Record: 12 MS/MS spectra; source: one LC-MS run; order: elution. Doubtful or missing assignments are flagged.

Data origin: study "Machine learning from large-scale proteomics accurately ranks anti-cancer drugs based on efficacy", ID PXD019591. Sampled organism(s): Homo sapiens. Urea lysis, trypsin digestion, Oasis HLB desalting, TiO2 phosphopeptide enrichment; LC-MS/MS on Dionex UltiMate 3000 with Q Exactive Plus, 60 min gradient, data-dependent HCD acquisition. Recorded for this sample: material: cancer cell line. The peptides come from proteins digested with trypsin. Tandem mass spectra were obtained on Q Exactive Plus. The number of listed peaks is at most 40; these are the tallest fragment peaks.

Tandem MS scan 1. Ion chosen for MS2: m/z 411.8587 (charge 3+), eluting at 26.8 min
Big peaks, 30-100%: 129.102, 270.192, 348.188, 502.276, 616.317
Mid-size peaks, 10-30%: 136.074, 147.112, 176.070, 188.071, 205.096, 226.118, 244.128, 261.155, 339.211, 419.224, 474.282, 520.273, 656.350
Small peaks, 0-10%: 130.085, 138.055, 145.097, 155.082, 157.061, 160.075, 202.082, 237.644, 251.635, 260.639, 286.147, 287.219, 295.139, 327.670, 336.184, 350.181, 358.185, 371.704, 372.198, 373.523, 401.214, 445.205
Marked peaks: {"147.112": "y_1", "261.155": "y_2", "348.188": "y_3", "419.224": "y_4", "520.273": "y_5", "260.639": "y_5^2", "270.192": "b_2", "129.102": "y_1-H2O", "130.085": "y_1-NH3", "244.128": "y_2-NH3", "401.214": "y_4-H2O", "251.635": "y_5-H2O^2", "339.211": "b_3-H3PO4", "502.276": "b_4-H3PO4", "616.317": "b_5-H3PO4", "202.082": "internal SN", "136.074": "immonium Y"}
Assignment: RLS[Phospho]YNTASNK (prob. 0.99)
Calculated monoisotopic mass: 1232.5551 Da | Bond coverage: 6 of 9 | Protein match: Large ribosomal subunit protein eL34 (RPL34, P49207)

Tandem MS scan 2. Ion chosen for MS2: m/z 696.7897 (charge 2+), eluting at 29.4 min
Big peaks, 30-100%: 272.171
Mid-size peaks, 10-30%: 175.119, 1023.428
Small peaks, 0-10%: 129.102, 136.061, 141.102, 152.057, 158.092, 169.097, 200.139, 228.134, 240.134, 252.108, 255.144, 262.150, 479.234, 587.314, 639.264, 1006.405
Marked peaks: {"175.119": "y_1", "272.171": "y_2", "228.134": "b_2", "479.234": "b_4", "639.264": "b_5", "158.092": "y_1-NH3", "255.144": "y_2-NH3", "1023.428": "b_9-H3PO4", "200.139": "a_2", "252.108": "internal NH"}
Assignment: NLNHC[Carbamidomethyl]IS[Phospho]SDPR (prob. 0.55); or NLNHC[Carbamidomethyl]ISS[Phospho]DPR (prob. 0.40)
Protein match: Histone deacetylase 4 (HDAC4, P56524)

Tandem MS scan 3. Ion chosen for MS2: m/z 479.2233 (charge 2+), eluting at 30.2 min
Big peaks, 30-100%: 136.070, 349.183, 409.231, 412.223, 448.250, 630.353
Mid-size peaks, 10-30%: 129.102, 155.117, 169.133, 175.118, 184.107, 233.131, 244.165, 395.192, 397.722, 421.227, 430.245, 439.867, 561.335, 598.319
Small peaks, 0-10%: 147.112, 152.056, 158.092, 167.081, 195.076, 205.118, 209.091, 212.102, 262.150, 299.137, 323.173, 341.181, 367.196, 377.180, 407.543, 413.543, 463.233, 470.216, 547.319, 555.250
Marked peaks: {"175.118": "y_1", "262.150": "y_2", "349.183": "y_3", "448.250": "y_4", "561.335": "y_5", "158.092": "y_1-NH3", "630.353": "y_6-H3PO4", "212.102": "b_2-H2O", "299.137": "b_3-H3PO4", "598.319": "b_6-H3PO4", "470.216": "p-H2O^2"}
Assignment: QTS[Phospho]LVSSR (prob. 0.90); or QT[Phospho]SLVSSR (prob. 0.10)
Calculated monoisotopic mass: 956.4328 Da | Bond coverage: 5 of 7 | Protein match: SNW domain-containing protein 1 (SNW1, Q13573)

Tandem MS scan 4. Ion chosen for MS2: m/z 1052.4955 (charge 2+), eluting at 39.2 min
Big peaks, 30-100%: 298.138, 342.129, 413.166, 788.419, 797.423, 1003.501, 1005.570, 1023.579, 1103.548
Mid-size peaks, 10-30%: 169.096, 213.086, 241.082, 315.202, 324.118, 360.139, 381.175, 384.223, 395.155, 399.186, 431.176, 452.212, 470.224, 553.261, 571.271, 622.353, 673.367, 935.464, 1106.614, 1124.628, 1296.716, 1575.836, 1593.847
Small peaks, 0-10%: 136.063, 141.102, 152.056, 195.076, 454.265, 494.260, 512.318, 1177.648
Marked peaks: {"315.202": "y_3", "935.464": "y_8", "1103.548": "y_10", "360.139": "b_3", "431.176": "b_4", "384.223": "y_4-H3PO4", "512.318": "y_5-H3PO4", "1005.570": "y_10-H3PO4", "1106.614": "y_11-H3PO4", "1177.648": "y_12-H3PO4", "1575.836": "y_16-H3PO4", "788.419": "y_16-H3PO4^2", "241.082": "b_2-H2O", "342.129": "b_3-H2O", "413.166": "b_4-H2O", "1003.501": "p-H3PO4^2", "141.102": "internal AP-CO", "169.096": "internal AP", "298.138": "internal PAE", "399.186": "internal ETAP", "454.265": "internal PVEK", "470.224": "internal PAETA", "494.260": "internal PAPVE", "571.271": "internal PAETAT", "622.353": "internal PAPVEK"}
Assignment: [Acetyl]-SETAPAETATPAPVEKS[Phospho]PAK (prob. 0.90)
Calculated monoisotopic mass: 2102.9773 Da | Bond coverage: 5 of 19 | Protein match: Histone H1.5 (H1-5, P16401)

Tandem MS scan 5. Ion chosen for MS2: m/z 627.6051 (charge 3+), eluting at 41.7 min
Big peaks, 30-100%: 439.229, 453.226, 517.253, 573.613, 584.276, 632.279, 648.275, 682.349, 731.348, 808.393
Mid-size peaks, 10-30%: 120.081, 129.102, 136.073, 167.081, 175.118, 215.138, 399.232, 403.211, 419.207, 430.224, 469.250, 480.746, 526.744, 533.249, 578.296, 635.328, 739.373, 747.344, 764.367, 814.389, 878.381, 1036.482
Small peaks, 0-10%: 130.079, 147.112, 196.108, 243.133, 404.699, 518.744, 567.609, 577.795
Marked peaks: {"175.118": "y_1", "403.211": "y_3", "517.253": "y_4", "632.279": "y_5", "731.348": "y_6", "878.381": "y_7", "243.133": "b_2", "399.232": "b_3", "682.349": "b_6", "739.373": "b_7", "814.389": "y_7-CH4SO", "808.393": "b_8-H3PO4", "404.699": "b_8-H3PO4^2", "453.226": "b_9-H3PO4^2", "526.744": "b_10-H3PO4^2", "215.138": "a_2"}
Assignment: IERPGEGS[Phospho]PM[Oxidation]VDNPMR (prob. 0.50); or IERPGEGS[Phospho]PMVDNPM[Oxidation]R (prob. 0.50)
Protein match: E3 ubiquitin-protein ligase UHRF1 (UHRF1, Q96T88)

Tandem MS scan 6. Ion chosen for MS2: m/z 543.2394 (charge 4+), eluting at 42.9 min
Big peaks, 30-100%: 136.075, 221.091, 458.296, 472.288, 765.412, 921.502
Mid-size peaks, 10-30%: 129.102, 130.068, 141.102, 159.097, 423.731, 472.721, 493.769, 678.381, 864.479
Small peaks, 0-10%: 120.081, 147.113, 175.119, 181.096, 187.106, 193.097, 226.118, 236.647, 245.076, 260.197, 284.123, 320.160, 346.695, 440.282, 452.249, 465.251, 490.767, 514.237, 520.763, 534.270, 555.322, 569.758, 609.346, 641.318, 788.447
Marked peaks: {"175.119": "y_1", "472.288": "y_4", "236.647": "y_4^2", "472.721": "y_8^2", "555.322": "y_5-H3PO4", "346.695": "y_6-H3PO4^2", "423.731": "y_8-H3PO4^2", "514.237": "b_9-H2O^2"}
Assignment: KLSSWDQAET[Phospho]PGHT[Phospho]PSLR (prob. 0.85); or anything else (prob. 0.15)
Calculated monoisotopic mass: 2168.9293 Da | Bond coverage: 3 of 17 | Protein match: Splicing factor 3B subunit 1 (SF3B1, O75533)

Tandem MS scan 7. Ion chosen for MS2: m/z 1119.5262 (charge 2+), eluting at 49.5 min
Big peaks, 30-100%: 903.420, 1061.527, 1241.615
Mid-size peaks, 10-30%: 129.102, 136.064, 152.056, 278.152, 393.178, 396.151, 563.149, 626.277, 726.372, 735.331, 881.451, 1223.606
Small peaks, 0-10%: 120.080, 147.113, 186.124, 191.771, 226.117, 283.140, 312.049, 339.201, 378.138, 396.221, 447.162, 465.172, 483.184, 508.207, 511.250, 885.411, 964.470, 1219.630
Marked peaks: {"147.113": "y_1", "278.152": "y_2", "393.178": "y_3", "508.207": "y_4", "735.331": "y_6", "903.420": "y_8", "1241.615": "y_12", "129.102": "y_1-H2O", "885.411": "y_8-H2O", "1223.606": "y_12-H2O", "186.124": "internal GK", "226.117": "internal PGA", "283.140": "internal PAN", "339.201": "internal PGAL", "396.221": "internal LPAN", "483.184": "internal TS[Phospho]LT", "511.250": "internal PANLD", "626.277": "internal PANLDD"}
Assignment: QNSTS[Phospho]LTGKPGALPANLDDMK (prob. 0.30); or QNS[Phospho]TSLTGKPGALPANLDDMK (prob. 0.25); or QNSTSLT[Phospho]GKPGALPANLDDMK (prob. 0.20); or QNST[Phospho]SLTGKPGALPANLDDMK (prob. 0.15)
Protein match: Myocardin-related transcription factor A (MRTFA, Q969V6)

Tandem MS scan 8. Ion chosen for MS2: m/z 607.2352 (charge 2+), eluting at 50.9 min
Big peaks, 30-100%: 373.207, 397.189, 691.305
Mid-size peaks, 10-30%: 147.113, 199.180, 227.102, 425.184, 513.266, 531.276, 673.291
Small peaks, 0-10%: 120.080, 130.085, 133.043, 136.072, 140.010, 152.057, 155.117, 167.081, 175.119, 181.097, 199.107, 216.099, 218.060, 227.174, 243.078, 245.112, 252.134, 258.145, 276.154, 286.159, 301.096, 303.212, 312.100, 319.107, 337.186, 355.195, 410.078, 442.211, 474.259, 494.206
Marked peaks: {"147.113": "y_1", "276.154": "y_2", "373.207": "y_3", "474.259": "y_4", "531.276": "y_5", "691.305": "y_6", "243.078": "b_2", "410.078": "b_3", "130.085": "y_1-NH3", "258.145": "y_2-H2O", "355.195": "y_3-H2O", "513.266": "y_5-H2O", "673.291": "y_6-H2O", "312.100": "b_3-H3PO4", "425.184": "b_4-H3PO4", "181.097": "internal TP-H2O", "199.107": "internal TP", "218.060": "internal C[Carbamidomethyl]G", "227.102": "internal PE", "301.096": "internal C[Carbamidomethyl]GT-H2O", "319.107": "internal C[Carbamidomethyl]GT", "133.043": "immonium C(cam)"}
Assignment: [Gln->pyro-Glu]-QMS[Phospho]LC[Carbamidomethyl]GTPEK (prob. 0.99)
Calculated monoisotopic mass: 1212.4556 Da | Bond coverage: 8 of 9 | Protein match: Ubiquitin carboxyl-terminal hydrolase 24 (USP24, Q9UPU5)

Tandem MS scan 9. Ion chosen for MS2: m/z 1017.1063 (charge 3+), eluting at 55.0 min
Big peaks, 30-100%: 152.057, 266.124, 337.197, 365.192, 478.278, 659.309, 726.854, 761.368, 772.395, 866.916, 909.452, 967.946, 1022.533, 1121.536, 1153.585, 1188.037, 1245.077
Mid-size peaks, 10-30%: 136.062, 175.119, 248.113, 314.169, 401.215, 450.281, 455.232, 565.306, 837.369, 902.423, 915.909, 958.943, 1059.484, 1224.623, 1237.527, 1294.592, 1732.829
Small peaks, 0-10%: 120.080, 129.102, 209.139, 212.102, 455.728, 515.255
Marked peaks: {"175.119": "y_1", "401.215": "y_3", "515.255": "y_4", "659.309": "y_6", "772.395": "y_7", "909.452": "y_8", "455.232": "y_8^2", "1022.533": "y_9", "1153.585": "y_10", "1224.623": "y_11", "726.854": "y_13^2", "915.909": "y_16^2", "266.124": "b_3", "365.192": "b_4", "478.278": "b_5", "565.306": "b_6", "761.368": "y_14-H3PO4^2", "1732.829": "y_16-H3PO4", "866.916": "y_16-H3PO4^2", "902.423": "y_17-H3PO4^2", "1237.527": "y_24-H3PO4^2", "248.113": "b_3-H2O", "1121.536": "b_13-H3PO4", "337.197": "a_4", "450.281": "a_5", "212.102": "internal PN"}
Assignment: AGHVLSSS[Phospho]AGNSAPNS[Phospho]PMAMLHIGSNPER (prob. 0.45); or AGHVLSS[Phospho]SAGNSAPNS[Phospho]PMAMLHIGSNPER (prob. 0.25); or AGHVLSSSAGNS[Phospho]APNS[Phospho]PMAMLHIGSNPER (prob. 0.25)
Protein match: Transcription factor EB (TFEB, P19484)

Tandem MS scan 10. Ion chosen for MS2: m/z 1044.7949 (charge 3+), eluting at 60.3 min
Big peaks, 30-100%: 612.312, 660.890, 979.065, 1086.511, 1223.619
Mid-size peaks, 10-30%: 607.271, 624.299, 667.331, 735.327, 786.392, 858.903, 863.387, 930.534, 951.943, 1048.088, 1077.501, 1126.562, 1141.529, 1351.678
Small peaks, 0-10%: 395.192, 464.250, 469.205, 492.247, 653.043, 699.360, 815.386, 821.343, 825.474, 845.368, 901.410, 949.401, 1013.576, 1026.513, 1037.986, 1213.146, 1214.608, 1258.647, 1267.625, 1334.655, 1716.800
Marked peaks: {"699.360": "y_6", "786.392": "y_7", "901.410": "y_8", "1126.562": "y_10", "1223.619": "y_11", "612.312": "y_11^2", "1351.678": "y_12", "815.386": "y_14^2", "1716.800": "y_15", "858.903": "y_15^2", "951.943": "y_16^2", "1037.986": "y_18^2", "1086.511": "y_19^2", "1334.655": "y_12-NH3", "667.331": "y_12-H2O^2", "1077.501": "y_19-H2O^2", "1141.529": "y_20-H2O^2", "395.192": "b_4-H3PO4", "492.247": "b_5-H3PO4", "607.271": "b_6-H3PO4", "735.327": "b_7-H3PO4", "863.387": "b_8-H3PO4", "469.205": "internal PDQQ"}
Assignment: [Gln->pyro-Glu]-QTLS[Phospho]PDQQPTAWSYDQPPKDSPLGPC[Carbamidomethyl]R (prob. 0.90); or [Gln->pyro-Glu]-QT[Phospho]LSPDQQPTAWSYDQPPKDSPLGPC[Carbamidomethyl]R (prob. 0.05)
Calculated monoisotopic mass: 3131.3696 Da | Bond coverage: 11 of 26 | Protein match: Phosphatidylinositol 3,4,5-trisphosphate 5-phosphatase 1 (INPP5D, Q92835)

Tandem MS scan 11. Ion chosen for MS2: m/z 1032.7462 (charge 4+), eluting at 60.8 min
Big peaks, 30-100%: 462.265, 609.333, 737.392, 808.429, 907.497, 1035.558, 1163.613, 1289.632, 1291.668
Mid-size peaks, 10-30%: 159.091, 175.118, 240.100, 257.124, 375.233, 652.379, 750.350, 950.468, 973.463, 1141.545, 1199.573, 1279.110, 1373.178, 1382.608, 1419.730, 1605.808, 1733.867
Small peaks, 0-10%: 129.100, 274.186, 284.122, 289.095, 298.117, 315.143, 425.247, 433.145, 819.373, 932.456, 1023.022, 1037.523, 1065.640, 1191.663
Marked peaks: {"175.118": "y_1", "274.186": "y_2", "375.233": "y_3", "462.265": "y_4", "609.333": "y_5", "737.392": "y_6", "808.429": "y_7", "907.497": "y_8", "1035.558": "y_9", "1163.613": "y_10", "1291.668": "y_11", "1419.730": "y_12", "1605.808": "y_13", "1733.867": "y_14", "1023.022": "y_17^2", "1289.632": "y_22^2", "750.350": "b_6", "950.468": "b_8", "1382.608": "b_12", "425.247": "b_4-H3PO4", "652.379": "b_6-H3PO4", "819.373": "b_7-H2O", "932.456": "b_8-H2O", "257.124": "internal QQ", "284.122": "internal PEG", "289.095": "internal C[Carbamidomethyl]Q", "315.143": "internal QW", "433.145": "internal SGC[Carbamidomethyl]Q", "159.091": "immonium W"}
Assignment: KQS[Phospho]VNISLSGC[Carbamidomethyl]QPAPEGYSPTLQWQQQQVAQFSTVR (prob. 0.99)
Calculated monoisotopic mass: 4126.9572 Da | Bond coverage: 19 of 35 | Protein match: Gem-associated protein 2 (GEMIN2, O14893)

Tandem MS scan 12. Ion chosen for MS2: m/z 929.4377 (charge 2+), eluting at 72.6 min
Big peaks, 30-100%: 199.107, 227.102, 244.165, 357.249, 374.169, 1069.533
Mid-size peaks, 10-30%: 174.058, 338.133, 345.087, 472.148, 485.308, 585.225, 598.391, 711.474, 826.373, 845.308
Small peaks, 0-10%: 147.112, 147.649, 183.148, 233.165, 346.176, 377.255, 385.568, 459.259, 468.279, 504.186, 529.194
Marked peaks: {"147.112": "y_1", "244.165": "y_2", "357.249": "y_3", "485.308": "y_4", "598.391": "y_5", "711.474": "y_6", "1069.533": "y_8", "174.058": "b_1", "529.194": "b_4", "468.279": "y_4-NH3", "199.107": "internal EP-CO", "227.102": "internal EP", "374.169": "internal PEF", "472.148": "internal LY[Phospho]D", "504.186": "internal FLY[Phospho]", "845.308": "internal PEFLY[Phospho]D"}
Assignment: [Acetyl]-MEPEFLY[Phospho]DLLQLPK (prob. 0.99)
Calculated monoisotopic mass: 1856.8671 Da | Bond coverage: 9 of 13 | Protein match: Gamma-parvin (PARVG, Q9HBI0)